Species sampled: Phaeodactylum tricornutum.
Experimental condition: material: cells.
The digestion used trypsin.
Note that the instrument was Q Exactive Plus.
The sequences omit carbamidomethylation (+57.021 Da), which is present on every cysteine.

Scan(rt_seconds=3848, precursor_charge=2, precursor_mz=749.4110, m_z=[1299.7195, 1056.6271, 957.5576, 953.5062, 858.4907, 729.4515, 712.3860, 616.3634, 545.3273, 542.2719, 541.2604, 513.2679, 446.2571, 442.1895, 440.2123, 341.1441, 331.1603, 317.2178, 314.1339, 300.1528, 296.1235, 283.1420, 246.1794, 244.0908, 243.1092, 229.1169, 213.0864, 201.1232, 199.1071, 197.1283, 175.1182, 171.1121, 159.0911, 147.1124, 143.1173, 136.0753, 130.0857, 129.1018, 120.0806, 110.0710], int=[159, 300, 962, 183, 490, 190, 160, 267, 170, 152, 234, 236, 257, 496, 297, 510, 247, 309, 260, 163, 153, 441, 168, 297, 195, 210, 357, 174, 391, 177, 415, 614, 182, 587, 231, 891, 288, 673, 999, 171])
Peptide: TPDQVVEIAVEAVK (very strong)
Modified residues: none
Molecular formula: C66H112N16O23
Monoisotopic mass: 1496.8086 Da
Error: -0.8 ppm
Backbone bonds with an ion: 12 of 13
Protein: 2-isopropylmalate synthase (PTTT1_LOCUS46617, A0A8J9SG73)
Residues: 207-220
Organism: Phaeodactylum tricornutum
Measured neutral mass: 1496.807 Da
Order taken from the database: T1-P2
What each peak is:
mz,ion
957.5576,y9
129.1018,y1-H2O
171.1121,a2
147.1124,y1
341.1441,internal PDQ
442.1895,b4
858.4907,y8
199.1071,b2
213.0864,internal PD
317.2178,y3
1056.6271,y10
244.0908,internal DQ
440.2123,internal PDQV
130.0857,y1-NH3
616.3634,y6
314.1339,b3
446.2571,y4
513.2679,a5
541.2604,b5
229.1169,internal VE
729.4515,y7
201.1232,internal VE-CO
545.3273,y5
246.1794,y2
300.1528,internal AVE
1299.7195,y12
296.1235,b3-H2O